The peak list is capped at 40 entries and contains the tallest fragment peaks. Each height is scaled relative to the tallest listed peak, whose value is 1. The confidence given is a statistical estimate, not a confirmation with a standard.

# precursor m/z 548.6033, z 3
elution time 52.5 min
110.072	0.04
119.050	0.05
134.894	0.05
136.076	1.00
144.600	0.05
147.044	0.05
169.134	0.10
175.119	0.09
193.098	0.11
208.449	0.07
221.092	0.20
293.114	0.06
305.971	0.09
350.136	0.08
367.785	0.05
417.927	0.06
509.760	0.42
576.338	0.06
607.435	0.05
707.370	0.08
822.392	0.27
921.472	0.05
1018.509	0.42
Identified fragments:
ion	m/z
y1 +R	175.119
y4 +LC(+57.02)K	576.338
y5 +M	707.370
y7 +VD	921.472
y8 +P	1018.509
y8 2+	509.760
b2 +YG	221.092
b7	822.392
a2	193.098
int YE	293.114
int GYE	350.136
imm(Y)	136.076
Suggested sequence: YGYEIPVDMLC(+57.02)KR, 0.99
PTMs: carbamidomethylation on C11
Precursor error: +2.0 ppm
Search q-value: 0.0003
Taxon: Homo sapiens
Measured neutral mass: 1642.788 Da
Residues whose order the peaks leave open: Y1-G2, Y3-I5, L10-K12

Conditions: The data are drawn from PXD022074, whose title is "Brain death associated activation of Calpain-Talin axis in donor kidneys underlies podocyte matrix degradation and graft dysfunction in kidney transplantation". The biological source of the sample is Homo sapiens. The sample: run type: fraction series; material: kidney cortex biopsy, pooled; fraction: gel slice 19. enzyme=trypsin. The mass spectrometer used for acquisition was Q Exactive HF.